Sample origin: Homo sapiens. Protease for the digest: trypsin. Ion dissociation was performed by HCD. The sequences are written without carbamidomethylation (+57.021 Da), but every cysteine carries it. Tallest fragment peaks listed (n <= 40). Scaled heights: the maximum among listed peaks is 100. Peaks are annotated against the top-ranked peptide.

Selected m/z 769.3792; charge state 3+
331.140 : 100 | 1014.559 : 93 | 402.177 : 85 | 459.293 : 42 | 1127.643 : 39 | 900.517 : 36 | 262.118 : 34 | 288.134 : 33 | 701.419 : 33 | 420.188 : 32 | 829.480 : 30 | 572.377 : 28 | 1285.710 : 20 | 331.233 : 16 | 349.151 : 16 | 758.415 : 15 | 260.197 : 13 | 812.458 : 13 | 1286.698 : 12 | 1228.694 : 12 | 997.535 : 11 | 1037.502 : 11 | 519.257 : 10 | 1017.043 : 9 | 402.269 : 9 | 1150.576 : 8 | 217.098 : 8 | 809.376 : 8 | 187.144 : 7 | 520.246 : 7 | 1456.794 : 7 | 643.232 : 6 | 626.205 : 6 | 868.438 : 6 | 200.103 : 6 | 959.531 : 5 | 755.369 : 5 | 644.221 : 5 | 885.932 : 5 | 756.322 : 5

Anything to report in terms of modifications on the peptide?
Yes, record carbamylation on the N-terminus.

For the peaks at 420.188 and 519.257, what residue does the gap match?
Subtraction gives 99.069, which matches the residue mass of valine (V) (99.068).

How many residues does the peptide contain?
Peptide length = 23 residues.

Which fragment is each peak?
200.10 [AQ internal], 260.20 [y2], 262.12 [b2], 331.14 [b3-H2O], 331.23 [y3], 349.15 [b3], 402.18 [b4-H2O], 402.27 [y4], 420.19 [b4], 459.29 [y5], 519.26 [b5], 572.38 [y6], 701.42 [y7], 812.46 [y8-NH3], 829.48 [y8], 885.93 [y18-NH3++], 900.52 [y9], 997.54 [y10-NH3], 1014.56 [y10], 1127.64 [y11], 1228.69 [y12], 1285.71 [y13]

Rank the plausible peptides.
[Carbamyl]-AFSAVDTDGNGTINAQELGAALK
Certainty: 99%
Alternative assignments: nothing close

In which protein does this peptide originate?
Calmodulin-like protein 5 (CALML5, Q9NZT1), residues 16 to 38.

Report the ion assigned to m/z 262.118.
m/z 262.118 is labelled b2, which refers to the first 2 residues (AF), charge 1+.